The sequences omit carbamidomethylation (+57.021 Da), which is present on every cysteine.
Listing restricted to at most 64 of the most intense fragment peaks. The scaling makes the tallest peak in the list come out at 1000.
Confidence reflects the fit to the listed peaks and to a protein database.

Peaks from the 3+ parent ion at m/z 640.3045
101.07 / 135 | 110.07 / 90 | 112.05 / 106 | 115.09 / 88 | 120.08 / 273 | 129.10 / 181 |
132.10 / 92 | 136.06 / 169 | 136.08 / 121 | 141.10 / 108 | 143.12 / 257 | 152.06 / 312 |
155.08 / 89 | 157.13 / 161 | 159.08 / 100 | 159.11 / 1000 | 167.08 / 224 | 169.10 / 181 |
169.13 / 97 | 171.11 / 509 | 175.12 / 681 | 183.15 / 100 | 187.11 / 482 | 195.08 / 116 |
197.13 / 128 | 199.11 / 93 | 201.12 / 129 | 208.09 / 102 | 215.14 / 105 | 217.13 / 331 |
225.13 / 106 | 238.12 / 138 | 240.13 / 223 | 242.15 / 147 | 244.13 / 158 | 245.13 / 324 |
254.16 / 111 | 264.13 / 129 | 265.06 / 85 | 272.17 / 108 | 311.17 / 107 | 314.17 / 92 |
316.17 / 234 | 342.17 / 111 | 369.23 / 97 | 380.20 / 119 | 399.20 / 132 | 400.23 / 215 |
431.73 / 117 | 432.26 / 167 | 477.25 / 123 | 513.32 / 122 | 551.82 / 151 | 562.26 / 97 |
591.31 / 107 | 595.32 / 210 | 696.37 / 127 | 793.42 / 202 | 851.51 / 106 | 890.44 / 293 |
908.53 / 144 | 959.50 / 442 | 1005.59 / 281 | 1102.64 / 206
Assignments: immonium F 120.08; immonium Y 136.08; a2 159.11; b2-H2O 169.10; y1 175.12; b2 187.11; b3 244.13; int(PFA) 316.17; y8-H2O 2+ 431.73; y4 432.26; y5 595.32; y6 696.37; y7 793.42; y9-H2O 959.50
Ranked matches:
1) SVGTPFATT[Phospho]PSPTYSVAR: tentative
2) SVGTPFAT[Phospho]TPSPTYSVAR: speculative
3) SVGTPFATTPS[Phospho]PTYSVAR: speculative
Positional isomers that this scan does not fully resolve.

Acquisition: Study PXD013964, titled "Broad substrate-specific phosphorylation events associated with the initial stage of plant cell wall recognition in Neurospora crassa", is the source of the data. Source organism: Neurospora crassa. The peptides result from digestion with trypsin. MS instrument: Q Exactive.